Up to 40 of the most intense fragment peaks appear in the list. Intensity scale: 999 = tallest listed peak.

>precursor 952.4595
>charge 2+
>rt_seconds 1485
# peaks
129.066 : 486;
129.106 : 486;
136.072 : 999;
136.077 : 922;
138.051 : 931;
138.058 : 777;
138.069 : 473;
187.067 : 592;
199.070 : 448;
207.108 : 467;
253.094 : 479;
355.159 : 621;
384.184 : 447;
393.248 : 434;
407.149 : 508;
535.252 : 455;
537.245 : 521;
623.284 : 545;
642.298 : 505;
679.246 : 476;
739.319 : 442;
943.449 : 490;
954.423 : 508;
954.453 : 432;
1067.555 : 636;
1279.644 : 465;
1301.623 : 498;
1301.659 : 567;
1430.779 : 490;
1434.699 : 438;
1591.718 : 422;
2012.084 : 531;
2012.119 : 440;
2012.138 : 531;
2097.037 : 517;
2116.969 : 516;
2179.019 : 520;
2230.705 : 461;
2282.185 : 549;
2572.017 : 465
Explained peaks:
187.067	b2
355.159	b4-H2O
537.245	y4
642.298	y11-H2O(2+)
739.319	y6
943.449	precursor-H2O(2+)
954.423	y8
1067.555	y9
1301.623	y11
1591.718	b15
Best match: EGVSETSFLSKSDHSFF
Assignment confidence: 0.90
Modifications: none
Formula: C85H122N20O30
Calculated mass: 1902.8636 Da
Error: +21.5 ppm
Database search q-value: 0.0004
Order not fixed by the main ion series: E1-G2, V3-T6, S7-F8, S10-K11, S12-D13, H14-S15

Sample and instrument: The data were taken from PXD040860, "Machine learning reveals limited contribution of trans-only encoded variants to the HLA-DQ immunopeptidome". Organism of origin: Homo sapiens. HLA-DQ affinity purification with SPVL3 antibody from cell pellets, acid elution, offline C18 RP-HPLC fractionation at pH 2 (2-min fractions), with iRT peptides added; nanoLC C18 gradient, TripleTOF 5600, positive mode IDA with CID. Recorded for this sample: run type: fraction series; strain: IHW09060; material: HLA-homozygous B lymphoblastoid cells; medium: RPMI with 15% fetal bovine serum and sodium pyruvate; extract: HLA-DQ-bound peptides (SPVL3 antibody affinity eluate); fraction: RP-HPLC fraction 23. The peptides were measured without protease digestion. The mass spectrometer was TripleTOF 5600.